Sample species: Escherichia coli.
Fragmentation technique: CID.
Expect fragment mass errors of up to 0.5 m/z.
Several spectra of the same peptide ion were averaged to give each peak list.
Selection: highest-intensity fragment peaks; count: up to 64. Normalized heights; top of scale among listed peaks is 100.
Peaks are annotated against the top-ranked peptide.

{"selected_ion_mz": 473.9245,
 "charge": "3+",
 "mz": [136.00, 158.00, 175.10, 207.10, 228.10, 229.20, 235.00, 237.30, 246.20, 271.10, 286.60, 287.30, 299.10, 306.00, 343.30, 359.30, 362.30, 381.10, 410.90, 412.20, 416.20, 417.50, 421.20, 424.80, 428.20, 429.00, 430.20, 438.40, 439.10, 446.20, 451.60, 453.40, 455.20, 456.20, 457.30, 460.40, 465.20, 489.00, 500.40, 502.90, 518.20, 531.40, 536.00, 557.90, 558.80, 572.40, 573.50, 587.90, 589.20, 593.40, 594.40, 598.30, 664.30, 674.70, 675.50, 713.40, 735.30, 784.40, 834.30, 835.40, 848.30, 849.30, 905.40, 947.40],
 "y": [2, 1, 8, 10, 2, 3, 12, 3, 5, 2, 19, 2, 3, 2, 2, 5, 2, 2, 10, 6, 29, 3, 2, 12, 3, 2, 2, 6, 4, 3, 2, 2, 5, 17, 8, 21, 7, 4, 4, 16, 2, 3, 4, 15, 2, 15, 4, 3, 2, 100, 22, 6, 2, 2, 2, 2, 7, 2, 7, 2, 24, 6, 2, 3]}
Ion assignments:
- 136.00: Y immonium
- 175.10: y1
- 207.10: a2
- 229.20: y2-NH3
- 235.00: b2
- 237.30: y5^2
- 246.20: y2
- 286.60: y6^2
- 306.00: b3
- 416.20: y4
- 421.20: b4
- 424.80: b8^2
- 456.20: y5-NH3
- 500.40: y10^2
- 502.90: b10^2
- 518.20: b5-H2O
- 531.40: b11^2
- 557.90: y11^2
- 572.40: y6
- 573.50: y6 iso1
- 587.90: b12^2
- 593.40: y12^2
- 735.30: b7
- 848.30: b8
- 849.30: b8 iso1
- 947.40: b9
Best match: AYADDKAIVGGIAR - 0.99
Modified residues: none
Elemental formula: C62H102N18O20
Calculated monoisotopic mass: 1418.7518 Da
Explained intensity: 67%
Bond coverage: 10 of 13
From protein: Acetyl-coenzyme A carboxylase carboxyl transferase subunit alpha (accA, P0ABD5)
Protein positions: 94-107